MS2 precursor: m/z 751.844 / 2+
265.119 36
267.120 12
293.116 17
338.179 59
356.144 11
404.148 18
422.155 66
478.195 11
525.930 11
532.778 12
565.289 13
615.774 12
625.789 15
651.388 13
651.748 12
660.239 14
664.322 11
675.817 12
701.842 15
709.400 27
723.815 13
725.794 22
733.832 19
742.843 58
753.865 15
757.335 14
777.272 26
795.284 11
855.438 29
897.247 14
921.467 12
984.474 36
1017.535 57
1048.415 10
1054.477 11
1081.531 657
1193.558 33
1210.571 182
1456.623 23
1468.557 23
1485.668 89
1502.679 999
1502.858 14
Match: EYEPEM[Oxidation]GK[hydroxyisobutyryl]VYR (very likely)
Monoisotopic mass: 1501.6759 Da
Interpreted peaks: 1502.68 (prec), 1081.53 (y8), 1210.57 (y9), 422.16 (b3), 338.18 (y2), 742.84 (prec-H2O^2), 1017.54 (y8-CH4SO), 984.47 (y7), 265.12 (a2), 1193.56 (y9-NH3), 855.44 (y6), 777.27 (b6-H2O), 404.15 (b3-H2O), 293.12 (b2), 651.39 (y4), 795.28 (b6), 356.14 (int. EPE), 1048.42 (b8-H2O)

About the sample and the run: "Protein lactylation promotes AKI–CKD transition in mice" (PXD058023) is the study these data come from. Organism of origin: Mus musculus. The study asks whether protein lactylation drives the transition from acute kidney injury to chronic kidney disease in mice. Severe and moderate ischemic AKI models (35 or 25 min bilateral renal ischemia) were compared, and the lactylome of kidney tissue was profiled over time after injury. The sample: material: kidney. Digestion was done with trypsin. The instrument in this experiment was timsTOF Pro. Multiply charged fragments may be listed at their singly charged m/z, since the data were charge-deconvoluted.